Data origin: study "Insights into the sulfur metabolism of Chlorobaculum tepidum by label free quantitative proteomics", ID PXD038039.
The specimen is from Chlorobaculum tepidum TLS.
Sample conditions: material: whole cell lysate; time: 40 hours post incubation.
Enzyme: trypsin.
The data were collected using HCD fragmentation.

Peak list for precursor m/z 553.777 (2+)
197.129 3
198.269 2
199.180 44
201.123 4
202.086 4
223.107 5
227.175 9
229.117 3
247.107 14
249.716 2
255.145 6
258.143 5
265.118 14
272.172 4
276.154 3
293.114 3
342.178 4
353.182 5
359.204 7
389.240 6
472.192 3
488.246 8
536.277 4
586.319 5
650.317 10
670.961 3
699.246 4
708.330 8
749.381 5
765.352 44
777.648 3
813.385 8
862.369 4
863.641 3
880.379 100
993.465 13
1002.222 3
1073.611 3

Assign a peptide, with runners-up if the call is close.
LLDGGYESPR
Match confidence: 0.99

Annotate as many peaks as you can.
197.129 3 ?
198.269 2 ?
199.180 44 a2
201.123 4 internal-LD-CO
202.086 4 ?
223.107 5 ?
227.175 9 b2
229.117 3 internal-LD
247.107 14 ?
249.716 2 ?
255.145 6 y2-NH3
258.143 5 ?
265.118 14 ?
272.172 4 y2
276.154 3 ?
293.114 3 ?
342.178 4 y3-NH3
353.182 5 ?
359.204 7 y3
389.240 6 ?
472.192 3 ?
488.246 8 y4
536.277 4 ?
586.319 5 ?
650.317 10 ?
670.961 3 ?
699.246 4 ?
708.330 8 y6
749.381 5 ?
765.352 44 y7
777.648 3 ?
813.385 8 ?
862.369 4 y8-H2O
863.641 3 ?
880.379 100 y8
993.465 13 y9
1002.222 3 ?
1073.611 3 ?
Another precursor seems to contribute: EYYNM[Oxidation]LEK [z=2] - 276.15 y2, 293.11 b2, 389.24 y3, 536.28 y4, 650.32 y5, 813.39 y6